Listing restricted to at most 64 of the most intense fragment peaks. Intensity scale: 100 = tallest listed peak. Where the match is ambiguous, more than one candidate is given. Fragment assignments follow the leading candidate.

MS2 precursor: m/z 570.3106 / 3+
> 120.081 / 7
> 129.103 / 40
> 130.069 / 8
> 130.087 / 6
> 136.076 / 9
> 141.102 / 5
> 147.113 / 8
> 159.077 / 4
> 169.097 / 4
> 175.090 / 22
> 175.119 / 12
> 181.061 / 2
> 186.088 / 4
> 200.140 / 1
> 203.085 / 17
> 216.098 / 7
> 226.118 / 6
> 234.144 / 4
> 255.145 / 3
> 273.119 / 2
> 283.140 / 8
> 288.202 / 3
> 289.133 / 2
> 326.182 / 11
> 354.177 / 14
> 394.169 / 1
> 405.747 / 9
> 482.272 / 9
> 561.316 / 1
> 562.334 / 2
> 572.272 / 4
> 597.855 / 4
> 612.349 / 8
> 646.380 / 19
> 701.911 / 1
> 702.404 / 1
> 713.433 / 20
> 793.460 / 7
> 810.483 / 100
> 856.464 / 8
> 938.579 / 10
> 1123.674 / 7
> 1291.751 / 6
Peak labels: 175.119: y1 +R | 288.202: y2 +I | 713.433: y6 | 810.483: y7 +P | 405.747: y7++ | 938.579: y8 +K | 1123.674: y11 +GGA | 562.334: y11++ | 597.855: y12++ +A | 1291.751: y13 +P | 646.380: y13++ | 203.085: b2 +MA | 793.460: y7-NH3 | 175.090: a2 | 141.102: int. PA-CO | 159.077: int. AS | 169.097: int. PA | 186.088: int. AGG | 200.140: int. AK | 216.098: int. SQ | 226.118: int. QP | 283.140: int. PAGG | 354.177: int. QPAG | 482.272: int. PAGGAK
Call: MASQPAGGAKPPTVQIR
ID confidence: 0.99
Precursor mass error: +0.6 ppm | Bonds covered: 9 of 16 | Species: Arabidopsis thaliana | Precursor neutral mass: 1707.910 Da

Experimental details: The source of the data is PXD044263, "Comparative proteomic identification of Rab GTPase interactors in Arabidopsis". Source organism: Arabidopsis thaliana. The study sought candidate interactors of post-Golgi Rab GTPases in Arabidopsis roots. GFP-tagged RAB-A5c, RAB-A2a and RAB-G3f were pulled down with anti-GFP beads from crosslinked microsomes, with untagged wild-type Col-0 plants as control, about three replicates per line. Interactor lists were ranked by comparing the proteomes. Recorded for this sample: strain: Col-0; material: roots; treatment: naphthyl acetic acid; dose: 5 µM; time: 3 days after treatment (17 days growth); medium: 0.3x Murashige and Skoog, 1% sucrose, liquid; extract: anti-GFP co-immunoprecipitation of crosslinked microsomes. Digestion: trypsin. Mass spectrometer used: Q Exactive.